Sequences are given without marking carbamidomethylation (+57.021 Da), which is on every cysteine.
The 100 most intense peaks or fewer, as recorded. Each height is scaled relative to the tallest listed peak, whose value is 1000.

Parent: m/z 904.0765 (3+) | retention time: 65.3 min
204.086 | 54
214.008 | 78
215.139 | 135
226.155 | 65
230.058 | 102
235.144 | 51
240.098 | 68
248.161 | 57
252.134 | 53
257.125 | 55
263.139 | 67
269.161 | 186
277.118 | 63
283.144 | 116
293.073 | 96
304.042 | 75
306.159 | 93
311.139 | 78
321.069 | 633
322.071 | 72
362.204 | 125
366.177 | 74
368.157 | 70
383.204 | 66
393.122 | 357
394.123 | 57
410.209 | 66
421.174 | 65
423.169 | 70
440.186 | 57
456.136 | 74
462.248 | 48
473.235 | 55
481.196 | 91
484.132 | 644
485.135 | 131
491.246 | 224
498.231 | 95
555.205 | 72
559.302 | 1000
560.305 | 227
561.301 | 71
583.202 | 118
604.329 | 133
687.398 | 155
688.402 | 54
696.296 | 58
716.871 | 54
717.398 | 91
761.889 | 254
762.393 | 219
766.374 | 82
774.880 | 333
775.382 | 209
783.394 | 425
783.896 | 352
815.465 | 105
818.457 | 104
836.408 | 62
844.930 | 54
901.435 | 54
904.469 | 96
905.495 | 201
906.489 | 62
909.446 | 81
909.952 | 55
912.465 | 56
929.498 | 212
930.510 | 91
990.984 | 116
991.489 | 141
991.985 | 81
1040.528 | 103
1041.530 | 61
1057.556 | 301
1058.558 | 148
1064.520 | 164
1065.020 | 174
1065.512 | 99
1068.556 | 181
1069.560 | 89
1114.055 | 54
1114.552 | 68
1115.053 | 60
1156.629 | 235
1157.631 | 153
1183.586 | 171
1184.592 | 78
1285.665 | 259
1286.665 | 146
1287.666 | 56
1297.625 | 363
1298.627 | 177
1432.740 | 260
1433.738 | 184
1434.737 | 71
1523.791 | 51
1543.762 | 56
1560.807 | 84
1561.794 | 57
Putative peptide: CCYVFYEQQFEVQNQKPGVMR
Chance of being right: 99%
PTMs: only the fixed ones | Elemental formula: C119H176N32O35S3 | Calculated monoisotopic mass: 2709.2138 Da | Share of listed intensity explained: 56% | Bonds covered: 17 of 20 | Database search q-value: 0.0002 | Protein: Alpha-macroglobulin receptor-binding domain-containing protein (DPMN_178359, A0A9D4EEW2) | Residues: 297-317 | Species: Dreissena polymorpha | Measured neutral mass: 2709.208 Da | Stretches of unproven order: G18-V19, M20-R21
Fragment matches: 226.155 KP internal, 235.144 YV-CO internal, 257.125 QQ internal, 263.139 YV internal, 277.118 FE internal, 283.144 FY-CO internal, 293.073 a2, 306.159 y2, 311.139 FY internal, 321.069 b2, 322.071 b2 13C, 410.209 YVF internal, 421.174 YEQ internal, 423.169 CYV internal, 456.136 a3, 462.248 y4, 484.132 b3, 485.135 b3 13C, 555.205 a4, 559.302 y5, 560.305 y5 13C, 583.202 b4, 687.398 y6, 688.402 y6 13C, 716.871 y12 2+, 815.465 y7, 836.408 y14-NH3 2+, 844.930 y14 2+, 909.446 y15 2+, 909.952 y15 2+ 13C, 912.465 y8-NH3, 929.498 y8, 990.984 y16 2+, 991.489 y16 2+ 13C, 991.985 y16 2+ 13C2, 1040.528 y9-NH3, 1041.530 y9-NH3 13C, 1057.556 y9, 1058.558 y9 13C, 1064.520 y17 2+, 1065.020 y17 2+ 13C, 1065.512 y17 2+ 13C2, 1114.055 y18 2+, 1114.552 y18 2+ 13C, 1115.053 y18 2+ 13C2, 1156.629 y10, 1157.631 y10 13C, 1285.665 y11, 1286.665 y11 13C, 1287.666 y11 13C2, 1432.740 y12, 1433.738 y12 13C, 1434.737 y12 13C2, 1543.762 y13-NH3, 1560.807 y13

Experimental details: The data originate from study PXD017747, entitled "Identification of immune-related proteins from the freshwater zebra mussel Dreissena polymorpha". Sample origin: Dreissena polymorpha. Proteolysis: trypsin. The instrument used was Q Exactive HF.